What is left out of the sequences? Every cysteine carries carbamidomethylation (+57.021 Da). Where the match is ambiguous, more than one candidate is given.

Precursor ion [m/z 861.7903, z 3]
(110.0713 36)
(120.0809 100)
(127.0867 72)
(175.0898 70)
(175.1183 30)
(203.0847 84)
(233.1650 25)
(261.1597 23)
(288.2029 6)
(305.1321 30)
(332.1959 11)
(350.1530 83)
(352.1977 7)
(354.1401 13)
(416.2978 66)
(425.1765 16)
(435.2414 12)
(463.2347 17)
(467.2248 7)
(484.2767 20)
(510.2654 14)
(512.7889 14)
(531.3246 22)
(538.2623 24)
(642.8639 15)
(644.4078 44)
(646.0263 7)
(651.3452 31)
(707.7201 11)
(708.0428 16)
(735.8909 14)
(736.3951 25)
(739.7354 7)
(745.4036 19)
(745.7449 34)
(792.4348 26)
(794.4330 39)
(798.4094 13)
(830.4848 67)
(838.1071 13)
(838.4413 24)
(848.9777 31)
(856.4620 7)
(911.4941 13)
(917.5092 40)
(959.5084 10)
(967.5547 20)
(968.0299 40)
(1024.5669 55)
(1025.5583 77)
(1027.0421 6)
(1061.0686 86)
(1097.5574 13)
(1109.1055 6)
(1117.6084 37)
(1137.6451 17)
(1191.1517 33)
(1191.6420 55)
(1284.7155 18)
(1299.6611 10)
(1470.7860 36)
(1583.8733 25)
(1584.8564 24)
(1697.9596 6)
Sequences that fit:
1. AMFLADTHLLGEFLGHWLDKLR (0.99)
Modified residues: none; Chemical formula: C121H183N31O30S; Calculated monoisotopic mass: 2582.3468 Da; Backbone bonds with an ion: 20 of 21; Measured neutral mass: 2582.349 Da; Order taken from the database: G11-E12
Peak annotations:
110.0713  H immonium
120.0809  F immonium
175.0898  a2
175.1183  y1
203.0847  b2
233.1650  internal-FL-CO
261.1597  internal-FL
288.2029  y2
332.1959  internal-FLA
350.1530  b3
352.1977  internal-THL
354.1401  internal-DTH
416.2978  y3
425.1765  internal-ADTH
435.2414  a4
463.2347  b4
467.2248  internal-DTHL
484.2767  y7^2+
512.7889  y8^2+
531.3246  y4
642.8639  y10^2+
644.4078  y5
735.8909  y12^2+
736.3951  y12^2+ 13C
745.4036  y19^3+
745.7449  y19^3+ 13C
792.4348  y13^2+
794.4330  y20^3+
830.4848  y6
838.1071  y21^3+
838.4413  y21^3+ 13C
848.9777  y14^2+
917.5092  y15^2+
959.5084  y16-NH3^2+
967.5547  y7
968.0299  y16^2+
1024.5669  y8
1025.5583  y17^2+
1061.0686  y18^2+
1109.1055  y19-NH3^2+
1117.6084  y19^2+
1137.6451  y9
1191.1517  y20^2+
1284.7155  y10
1299.6611  b12
1470.7860  y12
1583.8733  y13

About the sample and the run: Species of origin: Homo sapiens. Protease for the digest: trypsin. The experiment used HCD for fragmentation.